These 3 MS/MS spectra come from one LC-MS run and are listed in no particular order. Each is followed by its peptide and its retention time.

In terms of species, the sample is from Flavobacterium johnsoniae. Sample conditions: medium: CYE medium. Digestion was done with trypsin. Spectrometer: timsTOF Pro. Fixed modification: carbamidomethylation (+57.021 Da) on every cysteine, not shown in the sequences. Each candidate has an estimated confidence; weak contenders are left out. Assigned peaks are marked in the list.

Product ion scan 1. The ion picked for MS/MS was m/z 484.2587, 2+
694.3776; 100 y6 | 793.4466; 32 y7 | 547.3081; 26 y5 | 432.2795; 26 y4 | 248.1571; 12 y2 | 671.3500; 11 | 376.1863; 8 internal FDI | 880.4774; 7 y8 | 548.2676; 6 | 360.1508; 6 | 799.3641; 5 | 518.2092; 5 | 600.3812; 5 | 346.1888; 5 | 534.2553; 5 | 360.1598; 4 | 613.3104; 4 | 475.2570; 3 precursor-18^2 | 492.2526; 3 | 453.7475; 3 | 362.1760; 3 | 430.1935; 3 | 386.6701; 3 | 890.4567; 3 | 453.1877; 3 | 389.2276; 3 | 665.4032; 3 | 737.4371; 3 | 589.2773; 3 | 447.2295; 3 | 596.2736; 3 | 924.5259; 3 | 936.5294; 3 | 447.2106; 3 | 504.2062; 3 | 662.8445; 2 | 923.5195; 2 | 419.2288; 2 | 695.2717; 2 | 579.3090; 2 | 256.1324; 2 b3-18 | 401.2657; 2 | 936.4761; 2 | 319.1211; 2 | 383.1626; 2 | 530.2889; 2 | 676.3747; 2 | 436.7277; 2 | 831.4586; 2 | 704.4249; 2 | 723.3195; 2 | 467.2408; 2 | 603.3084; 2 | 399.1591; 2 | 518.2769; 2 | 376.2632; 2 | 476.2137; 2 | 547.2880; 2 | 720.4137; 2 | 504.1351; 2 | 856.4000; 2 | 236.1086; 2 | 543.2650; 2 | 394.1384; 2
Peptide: SSVFDIATK (very high, 99%)
RT (min): 50.8

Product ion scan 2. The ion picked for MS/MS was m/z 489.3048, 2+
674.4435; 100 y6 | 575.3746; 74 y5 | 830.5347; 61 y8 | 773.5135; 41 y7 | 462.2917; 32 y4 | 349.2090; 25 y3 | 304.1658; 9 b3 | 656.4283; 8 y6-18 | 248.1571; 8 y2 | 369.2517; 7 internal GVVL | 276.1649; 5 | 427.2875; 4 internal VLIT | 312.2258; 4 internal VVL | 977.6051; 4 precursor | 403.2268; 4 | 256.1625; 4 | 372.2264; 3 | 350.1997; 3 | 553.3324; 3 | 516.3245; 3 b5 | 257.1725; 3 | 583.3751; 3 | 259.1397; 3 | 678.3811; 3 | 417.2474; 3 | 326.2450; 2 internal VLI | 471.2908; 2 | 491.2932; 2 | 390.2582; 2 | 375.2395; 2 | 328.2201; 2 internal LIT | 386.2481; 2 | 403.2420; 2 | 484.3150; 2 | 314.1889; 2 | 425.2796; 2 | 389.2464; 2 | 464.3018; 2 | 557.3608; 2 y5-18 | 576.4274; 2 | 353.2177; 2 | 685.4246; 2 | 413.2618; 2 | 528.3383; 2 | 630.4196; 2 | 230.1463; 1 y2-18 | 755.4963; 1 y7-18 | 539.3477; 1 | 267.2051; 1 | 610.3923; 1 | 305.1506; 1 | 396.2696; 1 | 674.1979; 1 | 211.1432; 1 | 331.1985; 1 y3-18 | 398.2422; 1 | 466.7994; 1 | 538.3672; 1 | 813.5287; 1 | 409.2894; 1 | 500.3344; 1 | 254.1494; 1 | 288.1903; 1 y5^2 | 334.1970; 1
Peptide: FGVVLITTK (very high, 99%)
RT (min): 68.9

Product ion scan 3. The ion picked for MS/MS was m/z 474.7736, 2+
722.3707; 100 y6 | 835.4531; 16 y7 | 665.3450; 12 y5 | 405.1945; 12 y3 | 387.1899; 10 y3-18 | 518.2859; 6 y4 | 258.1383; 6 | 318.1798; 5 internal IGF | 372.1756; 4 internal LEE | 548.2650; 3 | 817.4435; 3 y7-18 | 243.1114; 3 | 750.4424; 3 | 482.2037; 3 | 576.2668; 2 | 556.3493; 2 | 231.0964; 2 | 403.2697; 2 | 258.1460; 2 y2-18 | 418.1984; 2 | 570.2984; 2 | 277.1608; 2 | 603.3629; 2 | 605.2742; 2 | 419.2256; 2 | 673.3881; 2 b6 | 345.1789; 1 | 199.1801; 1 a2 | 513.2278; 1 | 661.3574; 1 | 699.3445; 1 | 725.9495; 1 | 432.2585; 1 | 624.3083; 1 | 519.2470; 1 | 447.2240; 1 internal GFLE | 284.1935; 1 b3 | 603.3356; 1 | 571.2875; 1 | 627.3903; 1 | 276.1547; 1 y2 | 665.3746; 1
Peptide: LIGFLEEK (very high, 99%)
RT (min): 60.4